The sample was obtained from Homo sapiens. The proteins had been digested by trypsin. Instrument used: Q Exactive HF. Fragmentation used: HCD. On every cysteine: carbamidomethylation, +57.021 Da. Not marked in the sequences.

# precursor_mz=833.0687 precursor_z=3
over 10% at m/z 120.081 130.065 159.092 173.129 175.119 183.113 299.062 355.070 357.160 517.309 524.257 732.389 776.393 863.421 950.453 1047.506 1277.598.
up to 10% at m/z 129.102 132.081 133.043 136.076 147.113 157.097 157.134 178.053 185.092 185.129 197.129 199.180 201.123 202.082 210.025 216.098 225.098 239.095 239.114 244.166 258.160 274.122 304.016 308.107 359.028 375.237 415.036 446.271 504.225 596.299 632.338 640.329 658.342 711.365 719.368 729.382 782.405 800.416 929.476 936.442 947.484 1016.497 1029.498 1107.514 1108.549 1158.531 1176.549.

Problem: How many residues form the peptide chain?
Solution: Residues: 25.

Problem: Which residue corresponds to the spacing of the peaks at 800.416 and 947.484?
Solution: The step is 147.068; phenylalanine (F) has residue mass 147.068 and matches it.

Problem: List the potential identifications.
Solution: LASGETVAAFCLTEPSSGSDAASIR
Certainty: firm, 99%

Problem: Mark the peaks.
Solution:
120.081,Imm-F
133.043,Imm-C(cam)
157.097,PS-28 internal
157.134,a2
173.129,TV-28 internal
175.119,y1
183.113,TV-18 internal
185.092,PS internal
185.129,b2
201.123,TV internal
216.098,ASG internal
244.166,a3
274.122,CL internal
308.107,FC internal
375.237,y3
446.271,y4
517.309,y5
524.257,y11(2+)
632.338,y6
640.329,b7-18
658.342,b7
711.365,b8-18
719.368,y7
729.382,b8
776.393,y8
782.405,b9-18
800.416,b9
863.421,y9
929.476,b10-18
947.484,b10
950.453,y10
1029.498,y11-18
1047.506,y11
1107.514,b11
1158.531,y12-18
1176.549,y12
1277.598,y13

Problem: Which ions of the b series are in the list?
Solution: b2, b7, b8, b9, b10 and b11.

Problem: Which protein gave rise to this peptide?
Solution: Very long-chain specific acyl-CoA dehydrogenase, mitochondrial (ACADVL, P49748), residues 205 to 229.

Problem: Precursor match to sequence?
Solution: Taking 833.0674 as the calculated m/z, the error equals +1.6 ppm.